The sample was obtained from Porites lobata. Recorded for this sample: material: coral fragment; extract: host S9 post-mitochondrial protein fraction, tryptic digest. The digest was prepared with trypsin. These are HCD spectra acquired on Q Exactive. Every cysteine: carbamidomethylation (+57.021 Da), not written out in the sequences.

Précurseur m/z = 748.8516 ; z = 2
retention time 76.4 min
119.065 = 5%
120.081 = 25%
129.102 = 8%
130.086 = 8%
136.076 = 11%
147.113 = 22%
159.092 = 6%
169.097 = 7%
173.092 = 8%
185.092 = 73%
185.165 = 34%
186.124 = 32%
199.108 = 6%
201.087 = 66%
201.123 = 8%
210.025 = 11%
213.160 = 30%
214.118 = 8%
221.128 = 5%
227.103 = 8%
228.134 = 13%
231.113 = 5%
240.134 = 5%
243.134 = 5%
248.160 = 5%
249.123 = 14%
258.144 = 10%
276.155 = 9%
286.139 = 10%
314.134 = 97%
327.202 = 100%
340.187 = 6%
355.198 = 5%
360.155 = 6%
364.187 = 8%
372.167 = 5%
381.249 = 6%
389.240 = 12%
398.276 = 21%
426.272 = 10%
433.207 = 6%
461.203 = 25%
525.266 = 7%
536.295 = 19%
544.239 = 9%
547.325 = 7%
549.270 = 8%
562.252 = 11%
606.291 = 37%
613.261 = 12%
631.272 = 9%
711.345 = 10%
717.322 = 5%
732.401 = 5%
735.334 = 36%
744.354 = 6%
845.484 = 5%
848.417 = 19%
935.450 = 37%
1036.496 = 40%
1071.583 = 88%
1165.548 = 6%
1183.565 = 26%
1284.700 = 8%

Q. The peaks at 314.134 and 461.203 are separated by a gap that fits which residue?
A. A difference of 147.069 is observed; it matches phenylalanine (F), residue mass 147.068.

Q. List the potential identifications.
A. [+42.0106]-AAEFTSLEGCLEK
Assignment confidence: near certain

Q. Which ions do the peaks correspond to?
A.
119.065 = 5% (n/a)
120.081 = 25% (Imm-F)
129.102 = 8% (y1-18)
130.086 = 8% (y1-17)
136.076 = 11% (n/a)
147.113 = 22% (y1)
159.092 = 6% (n/a)
169.097 = 7% (n/a)
173.092 = 8% (internal AE-28)
185.092 = 73% (b2)
185.165 = 34% (n/a)
186.124 = 32% (n/a)
199.108 = 6% (n/a)
201.087 = 66% (internal AE)
201.123 = 8% (internal SL)
210.025 = 11% (n/a)
213.160 = 30% (n/a)
214.118 = 8% (n/a)
221.128 = 5% (internal FT-28)
227.103 = 8% (n/a)
228.134 = 13% (n/a)
231.113 = 5% (internal FT-18)
240.134 = 5% (n/a)
243.134 = 5% (internal LE)
248.160 = 5% (n/a)
249.123 = 14% (internal FT)
258.144 = 10% (y2-18)
276.155 = 9% (y2)
286.139 = 10% (a3)
314.134 = 97% (b3)
327.202 = 100% (n/a)
340.187 = 6% (n/a)
355.198 = 5% (n/a)
360.155 = 6% (n/a)
364.187 = 8% (n/a)
372.167 = 5% (n/a)
381.249 = 6% (n/a)
389.240 = 12% (y3)
398.276 = 21% (n/a)
426.272 = 10% (n/a)
433.207 = 6% (a4)
461.203 = 25% (b4)
525.266 = 7% (n/a)
536.295 = 19% (n/a)
544.239 = 9% (b5-18)
547.325 = 7% (n/a)
549.270 = 8% (y4)
562.252 = 11% (b5)
606.291 = 37% (y5)
613.261 = 12% (n/a)
631.272 = 9% (b6-18)
711.345 = 10% (n/a)
717.322 = 5% (y6-18)
732.401 = 5% (n/a)
735.334 = 36% (y6)
744.354 = 6% (b7-18)
845.484 = 5% (n/a)
848.417 = 19% (y7)
935.450 = 37% (y8)
1036.496 = 40% (y9)
1071.583 = 88% (n/a)
1165.548 = 6% (y10-18)
1183.565 = 26% (y10)
1284.700 = 8% (n/a)